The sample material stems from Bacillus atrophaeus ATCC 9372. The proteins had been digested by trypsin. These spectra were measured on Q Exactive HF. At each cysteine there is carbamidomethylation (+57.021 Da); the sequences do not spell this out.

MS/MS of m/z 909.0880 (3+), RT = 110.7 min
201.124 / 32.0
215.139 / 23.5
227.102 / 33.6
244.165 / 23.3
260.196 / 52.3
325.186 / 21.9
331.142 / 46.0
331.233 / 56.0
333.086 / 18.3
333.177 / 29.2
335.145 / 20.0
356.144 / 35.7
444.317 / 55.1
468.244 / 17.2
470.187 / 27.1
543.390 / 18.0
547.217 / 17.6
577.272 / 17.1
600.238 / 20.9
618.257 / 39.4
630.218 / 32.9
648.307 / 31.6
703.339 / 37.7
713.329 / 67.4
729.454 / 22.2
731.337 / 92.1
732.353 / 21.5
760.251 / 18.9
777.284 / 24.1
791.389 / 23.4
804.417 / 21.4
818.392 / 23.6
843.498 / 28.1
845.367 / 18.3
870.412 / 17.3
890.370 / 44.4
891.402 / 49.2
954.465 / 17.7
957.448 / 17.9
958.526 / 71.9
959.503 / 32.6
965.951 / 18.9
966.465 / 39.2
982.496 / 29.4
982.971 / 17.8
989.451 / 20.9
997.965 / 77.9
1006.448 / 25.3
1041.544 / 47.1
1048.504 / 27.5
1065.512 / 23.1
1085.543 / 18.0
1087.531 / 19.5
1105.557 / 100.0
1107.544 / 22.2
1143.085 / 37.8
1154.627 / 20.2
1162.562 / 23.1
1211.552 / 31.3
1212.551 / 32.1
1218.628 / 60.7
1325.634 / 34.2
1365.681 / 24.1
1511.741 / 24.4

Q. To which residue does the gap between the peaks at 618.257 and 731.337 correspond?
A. It works out to 113.080, which fits leucine or isoleucine (L/I) (residue mass 113.084).

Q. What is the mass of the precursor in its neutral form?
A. Subtract 1.00728 from the m/z and multiply the result by 3: 2724.242 Da.

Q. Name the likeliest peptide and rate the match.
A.
1. LATDCGIPEENCFIM(ox)DNGEVLALK (99%)

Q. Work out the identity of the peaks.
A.
PE internal 227.102
y2 260.196
CGI internal 331.142
y3 331.233
DCG internal 333.086
PEE internal 356.144
y4 444.317
PEEN internal 470.187
y5 543.390
b6-H2O 600.238
b6 618.257
PEENC internal 630.218
b7-H2O 713.329
y7 729.454
b7 731.337
PEENCF internal 777.284
y8 843.498
b9 957.448
y9 958.526
y17-NH3++ 989.451
y17++ 997.965
y10-H2O 1087.531
y10 1105.557
y21-H2O++ 1211.552
y11 1218.628

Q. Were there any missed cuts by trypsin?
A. No.

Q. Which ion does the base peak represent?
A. You are looking at y10 at m/z 1105.557, which corresponds to the last 10 residues (MDNGEVLALK), charge 1+.

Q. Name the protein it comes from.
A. Ribonuclease J (rnj, A0ABM5LVU7), residues 402 to 425.

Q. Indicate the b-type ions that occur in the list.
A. b6, b7 and b9.